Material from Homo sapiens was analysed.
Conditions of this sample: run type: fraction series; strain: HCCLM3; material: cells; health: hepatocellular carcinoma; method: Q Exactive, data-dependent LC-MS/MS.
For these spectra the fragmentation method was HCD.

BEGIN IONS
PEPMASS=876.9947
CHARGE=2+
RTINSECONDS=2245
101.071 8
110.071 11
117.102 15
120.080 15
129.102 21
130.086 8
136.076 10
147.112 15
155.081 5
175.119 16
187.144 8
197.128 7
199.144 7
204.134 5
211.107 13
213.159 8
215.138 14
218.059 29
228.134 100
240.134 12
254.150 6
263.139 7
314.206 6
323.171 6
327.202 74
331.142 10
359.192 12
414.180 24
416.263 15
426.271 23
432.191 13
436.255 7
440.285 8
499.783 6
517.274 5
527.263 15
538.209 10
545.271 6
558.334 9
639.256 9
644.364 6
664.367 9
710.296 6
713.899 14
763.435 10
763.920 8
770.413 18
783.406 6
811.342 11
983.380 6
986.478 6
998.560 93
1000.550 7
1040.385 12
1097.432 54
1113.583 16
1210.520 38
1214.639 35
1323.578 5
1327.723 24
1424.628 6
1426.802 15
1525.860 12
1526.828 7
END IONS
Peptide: VQVVITDPEKLDQIR
Est. probability: 0.99
Modified residues: none
Formula: C77H133N21O25
Mass error: -1.9 ppm
From protein: T-complex protein 1 subunit alpha (TCP1, P17987)
Precursor neutral mass: 1751.975 Da
Residues whose order the peaks leave open: V1-Q2, P8-K10, L11-D12, Q13-I14
Peak labels: immonium Q at 101.071 | y1 at 175.119 | internal IT-CO at 187.144 | internal IT-H2O at 197.128 | internal VV at 199.144 | b2-NH3 at 211.107 | internal VI at 213.159 | internal IT at 215.138 | b2 at 228.134 | internal VIT at 314.206 | b3 at 327.202 | y3 at 416.263 | b4 at 426.271 | internal QVVI at 440.285 | y8++ at 499.783 | y5 at 644.364 | y11++ at 664.367 | y12++ at 713.899 | y13++ at 763.435 | y8 at 998.560 | y9 at 1113.583 | y10 at 1214.639 | y11 at 1327.723 | y12 at 1426.802 | y13 at 1525.860